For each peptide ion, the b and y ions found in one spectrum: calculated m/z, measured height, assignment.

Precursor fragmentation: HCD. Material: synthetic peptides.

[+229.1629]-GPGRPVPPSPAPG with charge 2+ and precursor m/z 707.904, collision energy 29
[173.092, 100] = y2
[244.129, 4] = y3
[287.192, 13] = b1
[341.182, 14] = y4
[397.248, 5] = b6 2+
[445.774, 8] = b7 2+
[494.301, 7] = b8 2+
[537.817, 21] = b9 2+
[586.343, 8] = b10 2+
[597.367, 8] = b4
[621.861, 96] = b11 2+
[670.388, 3] = b12 2+
[793.488, 25] = b6
[818.441, 3] = y9
[1074.626, 18] = b9
[1128.616, 8] = y12
[1242.716, 24] = b11

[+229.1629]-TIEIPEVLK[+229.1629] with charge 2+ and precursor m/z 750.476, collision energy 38
[376.276, 80] = y1
[444.302, 45] = b2
[464.307, 6] = y6 2+
[489.360, 39] = y2
[588.428, 22] = y3
[686.429, 76] = b4
[717.471, 6] = y4
[814.524, 100] = y5
[912.524, 16] = b6
[1011.592, 12] = b7
[1056.650, 14] = y7
[1124.676, 10] = b8

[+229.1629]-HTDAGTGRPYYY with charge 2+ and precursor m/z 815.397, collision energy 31
[345.145, 9] = y2
[367.229, 20] = b1
[468.277, 6] = b2
[513.270, 25] = b8 2+
[583.304, 60] = b3
[605.261, 10] = y4
[643.328, 8] = b10 2+
[654.341, 6] = b4
[711.362, 15] = b5
[724.860, 22] = b11 2+
[812.410, 5] = b6
[869.431, 6] = b7
[976.452, 10] = y8
[1025.533, 7] = b8
[1047.489, 100] = y9
[1162.516, 21] = y10
[1263.564, 50] = y11

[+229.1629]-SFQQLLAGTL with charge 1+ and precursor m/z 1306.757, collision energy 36
[317.202, 23] = b1
[464.271, 24] = b2
[592.329, 50] = b3
[720.388, 100] = b4
[833.472, 63] = b5
[946.556, 29] = b6
[1017.593, 8] = b7
[1074.615, 3] = b8
[1175.662, 1] = b9